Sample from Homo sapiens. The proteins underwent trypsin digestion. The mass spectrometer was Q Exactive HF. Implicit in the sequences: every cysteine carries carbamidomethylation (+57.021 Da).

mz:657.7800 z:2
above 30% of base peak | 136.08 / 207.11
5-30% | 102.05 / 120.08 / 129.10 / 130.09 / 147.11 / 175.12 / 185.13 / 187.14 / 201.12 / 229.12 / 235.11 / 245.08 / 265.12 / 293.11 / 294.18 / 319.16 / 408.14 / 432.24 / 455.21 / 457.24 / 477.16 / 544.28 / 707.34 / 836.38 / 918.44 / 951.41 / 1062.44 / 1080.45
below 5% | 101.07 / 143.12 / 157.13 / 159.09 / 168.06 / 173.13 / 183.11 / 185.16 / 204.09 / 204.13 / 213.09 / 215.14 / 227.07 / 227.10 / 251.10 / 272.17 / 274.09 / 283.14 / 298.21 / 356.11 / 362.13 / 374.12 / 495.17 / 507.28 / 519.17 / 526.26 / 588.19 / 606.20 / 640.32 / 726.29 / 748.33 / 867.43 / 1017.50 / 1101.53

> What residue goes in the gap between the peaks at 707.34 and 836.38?
The interval measures 129.04 and matches glutamate (E), residue mass 129.04.

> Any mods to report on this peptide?
No, nothing to report.

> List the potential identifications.
AYEDEYSYFK (confident)

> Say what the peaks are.
  102.05 imm. E
  120.08 imm. F
  129.10 y1-H2O
  130.09 y1-NH3
  136.08 imm. Y
  147.11 y1
  207.11 a2
  227.07 int(ED-H2O)
  235.11 b2
  245.08 int(ED)
  251.10 int(YS)
  265.12 int(YE-CO)
  293.11 int(YE)
  294.18 y2
  356.11 int(EDE-H2O)
  374.12 int(EDE)
  408.14 int(YED)
  457.24 y3
  495.17 int(DEYS)
  526.26 y4-H2O
  544.28 y4
  707.34 y5
  836.38 y6
  951.41 y7
  1062.44 y8-H2O
  1080.45 y8

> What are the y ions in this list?
y1, y2, y3, y4, y5, y6, y7 and y8.

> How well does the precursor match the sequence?
By calculation the m/z is 657.7799, which means an error of +0.2 ppm.

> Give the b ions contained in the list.
b2.

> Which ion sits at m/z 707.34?
For m/z 707.34, the assignment is y5: the last 5 residues (YSYFK), charge 1+.